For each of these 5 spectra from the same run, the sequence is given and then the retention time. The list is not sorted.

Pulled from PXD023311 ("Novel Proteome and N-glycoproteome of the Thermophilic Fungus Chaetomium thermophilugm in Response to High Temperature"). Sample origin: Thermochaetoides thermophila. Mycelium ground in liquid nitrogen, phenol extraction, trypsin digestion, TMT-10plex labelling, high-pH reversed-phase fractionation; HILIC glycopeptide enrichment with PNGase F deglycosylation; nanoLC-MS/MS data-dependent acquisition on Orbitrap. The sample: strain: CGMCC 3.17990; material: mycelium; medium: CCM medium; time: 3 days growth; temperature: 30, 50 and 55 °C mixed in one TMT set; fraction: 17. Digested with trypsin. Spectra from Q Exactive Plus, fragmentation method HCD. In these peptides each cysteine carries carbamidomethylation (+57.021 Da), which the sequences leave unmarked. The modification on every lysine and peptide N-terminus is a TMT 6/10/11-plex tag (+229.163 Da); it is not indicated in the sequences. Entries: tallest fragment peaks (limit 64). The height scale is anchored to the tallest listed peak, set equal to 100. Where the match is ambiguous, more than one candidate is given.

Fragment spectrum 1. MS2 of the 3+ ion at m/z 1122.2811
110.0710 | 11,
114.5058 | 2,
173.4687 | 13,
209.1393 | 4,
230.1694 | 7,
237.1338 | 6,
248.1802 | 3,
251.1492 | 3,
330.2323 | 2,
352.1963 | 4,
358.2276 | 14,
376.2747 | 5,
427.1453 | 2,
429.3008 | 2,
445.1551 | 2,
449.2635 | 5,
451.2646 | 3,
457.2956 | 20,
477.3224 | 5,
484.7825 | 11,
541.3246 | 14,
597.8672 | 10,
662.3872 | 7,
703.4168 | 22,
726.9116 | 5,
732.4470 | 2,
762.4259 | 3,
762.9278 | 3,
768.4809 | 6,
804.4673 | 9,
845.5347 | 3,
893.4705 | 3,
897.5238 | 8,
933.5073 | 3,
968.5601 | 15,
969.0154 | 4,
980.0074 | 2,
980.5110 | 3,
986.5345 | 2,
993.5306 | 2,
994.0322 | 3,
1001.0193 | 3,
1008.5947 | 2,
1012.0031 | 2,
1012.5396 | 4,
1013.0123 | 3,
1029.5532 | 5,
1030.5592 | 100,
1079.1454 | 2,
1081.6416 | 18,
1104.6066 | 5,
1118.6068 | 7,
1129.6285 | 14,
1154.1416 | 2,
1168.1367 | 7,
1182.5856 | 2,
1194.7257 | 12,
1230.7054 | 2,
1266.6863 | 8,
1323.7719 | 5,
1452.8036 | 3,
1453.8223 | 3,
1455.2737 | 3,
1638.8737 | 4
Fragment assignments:
376.2747 → y1
477.3224 → y2
703.4168 → y4
804.4673 → y5
933.5073 → y6
1030.5592 → y7
1129.6285 → y8
1266.6863 → y9
358.2276 → b1
457.2956 → b2
768.4809 → b5
897.5238 → b6
968.5601 → b7
1081.6416 → b8
1194.7257 → b9
1323.7719 → b10
1452.8036 → b11
1638.8737 → b13
1118.6068 → b18++
1168.1367 → b19++
1012.5396 → y7-H2O
1013.0123 → y16-NH3++
330.2323 → a1
429.3008 → a2
209.1393 → int HV-CO
237.1338 → int HV
251.1492 → int LH
352.1963 → int TLH
445.1551 → int EEAD
451.2646 → int VTLH
110.0710 → imm. H
230.1694 → intact tag
What it could be:
#1 QVPTLEALLEEADFVTLHVPETPETK | almost certain
Eluted at 36.4 min

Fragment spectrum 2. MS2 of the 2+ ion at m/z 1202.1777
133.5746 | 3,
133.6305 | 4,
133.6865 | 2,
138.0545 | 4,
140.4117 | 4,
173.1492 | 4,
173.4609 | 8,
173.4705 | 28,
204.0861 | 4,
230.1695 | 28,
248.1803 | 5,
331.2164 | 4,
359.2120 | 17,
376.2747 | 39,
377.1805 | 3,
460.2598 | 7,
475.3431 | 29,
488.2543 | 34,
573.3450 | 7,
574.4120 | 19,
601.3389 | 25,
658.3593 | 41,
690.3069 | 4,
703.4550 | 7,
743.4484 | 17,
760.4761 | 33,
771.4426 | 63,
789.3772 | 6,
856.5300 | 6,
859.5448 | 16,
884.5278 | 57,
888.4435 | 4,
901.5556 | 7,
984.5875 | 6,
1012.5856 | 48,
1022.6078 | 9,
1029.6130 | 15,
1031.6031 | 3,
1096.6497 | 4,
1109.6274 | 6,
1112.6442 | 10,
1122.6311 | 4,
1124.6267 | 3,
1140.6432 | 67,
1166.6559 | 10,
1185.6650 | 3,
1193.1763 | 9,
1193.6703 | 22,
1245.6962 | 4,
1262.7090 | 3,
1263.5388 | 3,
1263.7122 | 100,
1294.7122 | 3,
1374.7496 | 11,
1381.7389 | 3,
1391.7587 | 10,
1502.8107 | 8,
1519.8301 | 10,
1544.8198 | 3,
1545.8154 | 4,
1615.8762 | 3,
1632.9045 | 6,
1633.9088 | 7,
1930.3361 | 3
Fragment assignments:
376.2747 → y1
475.3431 → y2
574.4120 → y3
703.4550 → y4
760.4761 → y5
859.5448 → y6
1022.6078 → y7
1166.6559 → y9
1263.7122 → y10
1391.7587 → y11
1519.8301 → y12
1632.9045 → y13
359.2120 → b1
488.2543 → b2
601.3389 → b3
658.3593 → b4
771.4426 → b5
884.5278 → b6
1012.5856 → b7
1140.6432 → b8
1294.7122 → b10
1381.7389 → b11
1544.8198 → b12
743.4484 → y5-NH3
1245.6962 → y10-H2O
1374.7496 → y11-NH3
1502.8107 → y12-NH3
1615.8762 → y13-NH3
1122.6311 → b8-H2O
331.2164 → a1
460.2598 → a2
573.3450 → a3
856.5300 → a6
984.5875 → a7
1112.6442 → a8
1193.1763 → precursor-H2O++
1193.6703 → precursor-NH3++
230.1695 → intact tag
1545.8154 → b12 isotope
1633.9088 → y13 isotope
What it could be:
#1 EELGLLQQPGSYVGEVVK | almost certain
Eluted at 30.3 min

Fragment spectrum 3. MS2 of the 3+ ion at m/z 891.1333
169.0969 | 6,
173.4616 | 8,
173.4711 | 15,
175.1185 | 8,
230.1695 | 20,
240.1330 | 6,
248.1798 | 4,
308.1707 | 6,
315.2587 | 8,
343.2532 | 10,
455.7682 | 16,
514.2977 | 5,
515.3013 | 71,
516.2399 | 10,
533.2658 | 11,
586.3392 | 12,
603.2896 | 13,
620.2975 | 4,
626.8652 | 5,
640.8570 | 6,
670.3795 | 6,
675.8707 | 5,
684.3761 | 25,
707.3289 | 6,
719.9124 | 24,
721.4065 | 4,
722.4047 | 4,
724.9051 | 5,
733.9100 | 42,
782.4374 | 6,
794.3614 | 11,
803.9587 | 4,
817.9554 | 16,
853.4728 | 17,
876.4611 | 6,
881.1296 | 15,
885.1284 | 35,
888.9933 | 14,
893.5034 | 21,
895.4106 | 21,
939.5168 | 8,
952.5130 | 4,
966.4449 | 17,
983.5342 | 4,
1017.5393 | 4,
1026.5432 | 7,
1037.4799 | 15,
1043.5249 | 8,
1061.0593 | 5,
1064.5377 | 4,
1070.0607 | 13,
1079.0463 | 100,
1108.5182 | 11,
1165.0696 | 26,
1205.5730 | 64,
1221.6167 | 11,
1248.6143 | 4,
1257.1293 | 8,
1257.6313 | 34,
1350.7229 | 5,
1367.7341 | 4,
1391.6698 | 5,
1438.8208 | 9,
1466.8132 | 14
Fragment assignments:
175.1185 → y1
533.2658 → y5
620.2975 → y6
707.3289 → y7
794.3614 → y8
895.4106 → y9
966.4449 → y10
1037.4799 → y11
1108.5182 → y12
1205.5730 → y13
603.2896 → y13++
1391.6698 → y15
1043.5249 → y22++
1079.0463 → y23++
1165.0696 → y25++
343.2532 → b1
515.3013 → b3
586.3392 → b4
455.7682 → b7++
640.8570 → b11++
1367.7341 → b12
684.3761 → b12++
1466.8132 → b13
733.9100 → b13++
782.4374 → b14++
817.9554 → b15++
853.4728 → b16++
888.9933 → b17++
939.5168 → b18++
1026.5432 → b20++
1070.0607 → b21++
516.2399 → y5-NH3
893.5034 → b7-NH3
1350.7229 → b12-NH3
724.9051 → b13-H2O++
1017.5393 → b20-H2O++
1061.0593 → b21-H2O++
315.2587 → a1
1438.8208 → a13
885.1284 → precursor-H2O+++
169.0969 → int AP
240.1330 → int APA
230.1695 → intact tag
What it could be:
#1 LGDAPARPSSVSVPAAATSSSPSSSR | almost certain
Eluted at 14.7 min

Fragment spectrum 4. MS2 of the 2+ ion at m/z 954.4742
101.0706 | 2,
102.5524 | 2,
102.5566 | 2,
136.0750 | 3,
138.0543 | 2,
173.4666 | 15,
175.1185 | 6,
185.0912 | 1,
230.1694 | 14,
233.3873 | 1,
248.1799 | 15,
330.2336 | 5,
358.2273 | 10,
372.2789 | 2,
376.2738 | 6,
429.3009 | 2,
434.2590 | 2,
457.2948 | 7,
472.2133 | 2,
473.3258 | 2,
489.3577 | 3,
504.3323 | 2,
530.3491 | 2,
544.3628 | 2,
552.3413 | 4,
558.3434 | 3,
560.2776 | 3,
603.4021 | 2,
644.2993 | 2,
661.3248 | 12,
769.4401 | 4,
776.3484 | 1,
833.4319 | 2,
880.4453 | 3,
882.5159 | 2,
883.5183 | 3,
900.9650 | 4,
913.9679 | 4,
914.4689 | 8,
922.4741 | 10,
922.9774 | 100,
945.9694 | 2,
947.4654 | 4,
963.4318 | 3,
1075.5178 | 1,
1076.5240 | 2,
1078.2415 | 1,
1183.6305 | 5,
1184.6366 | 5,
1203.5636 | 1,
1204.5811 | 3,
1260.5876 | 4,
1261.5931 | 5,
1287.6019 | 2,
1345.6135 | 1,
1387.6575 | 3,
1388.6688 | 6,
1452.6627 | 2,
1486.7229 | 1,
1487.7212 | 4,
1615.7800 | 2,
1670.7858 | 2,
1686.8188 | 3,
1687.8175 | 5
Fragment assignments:
175.1185 → y1
560.2776 → y5
661.3248 → y6
776.3484 → y7
1075.5178 → y9
1203.5636 → y10
358.2273 → b1
457.2948 → b2
558.3434 → b3
833.4319 → b5
472.2133 → y4-NH3
644.2993 → y6-NH3
1387.6575 → y12-CH4SO
1486.7229 → y13-CH4SO
769.4401 → b5-CH4SO
882.5159 → b6-CH4SO
1183.6305 → b8-CH4SO
330.2336 → a1
429.3009 → a2
530.3491 → a3
922.4741 → precursor-CH4SO++
945.9694 → precursor-NH3++
101.0706 → imm. Q
230.1694 → intact tag
1184.6366 → b8-CH4SO isotope
What it could be:
#1 QVTM(ox)QLWDTAGQER | almost certain
Eluted at 21.5 min

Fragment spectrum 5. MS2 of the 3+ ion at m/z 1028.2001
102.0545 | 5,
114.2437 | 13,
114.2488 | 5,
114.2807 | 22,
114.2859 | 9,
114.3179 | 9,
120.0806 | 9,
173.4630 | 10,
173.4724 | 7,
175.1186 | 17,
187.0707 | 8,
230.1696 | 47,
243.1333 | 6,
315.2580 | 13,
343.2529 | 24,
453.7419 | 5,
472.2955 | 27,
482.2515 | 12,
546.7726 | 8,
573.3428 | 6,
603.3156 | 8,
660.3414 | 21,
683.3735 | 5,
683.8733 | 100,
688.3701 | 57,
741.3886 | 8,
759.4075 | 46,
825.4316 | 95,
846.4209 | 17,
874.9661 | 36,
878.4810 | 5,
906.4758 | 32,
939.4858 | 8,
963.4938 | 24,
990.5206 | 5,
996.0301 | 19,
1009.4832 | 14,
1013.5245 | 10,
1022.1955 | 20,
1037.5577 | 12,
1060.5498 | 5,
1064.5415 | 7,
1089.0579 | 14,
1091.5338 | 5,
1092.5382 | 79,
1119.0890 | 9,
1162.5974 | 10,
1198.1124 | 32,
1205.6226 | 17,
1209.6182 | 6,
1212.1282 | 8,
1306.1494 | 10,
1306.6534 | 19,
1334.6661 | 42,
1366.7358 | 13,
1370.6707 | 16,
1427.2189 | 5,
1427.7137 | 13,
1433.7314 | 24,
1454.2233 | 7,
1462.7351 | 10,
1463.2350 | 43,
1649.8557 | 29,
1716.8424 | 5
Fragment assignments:
175.1186 → y1
603.3156 → y5
660.3414 → y6
846.4209 → y7
1009.4832 → y8
1366.7358 → y9
683.8733 → y9++
741.3886 → y10++
1649.8557 → y12
825.4316 → y12++
874.9661 → y13++
939.4858 → y14++
996.0301 → y15++
1060.5498 → y16++
1089.0579 → y17++
1162.5974 → y18++
1198.1124 → y19++
1306.1494 → y21++
1370.6707 → y22++
343.2529 → b1
472.2955 → b2
573.3428 → b3
688.3701 → b4
759.4075 → b5
906.4758 → b6
963.4938 → b7
1092.5382 → b8
1205.6226 → b9
1334.6661 → b10
1433.7314 → b11
1716.8424 → b14
1037.5577 → b15++
1119.0890 → b16++
1212.1282 → b17++
315.2580 → a1
878.4810 → a6
1064.5415 → a8
1022.1955 → precursor-H2O+++
187.0707 → int DA
243.1333 → int EI
990.5206 → int PADKYW
102.0545 → imm. E
120.0806 → imm. F
230.1696 → intact tag
1306.6534 → y21++ isotope
What it could be:
#1 IETDAFGEIEVPADKYWGAQTQR | almost certain
Eluted at 30.0 min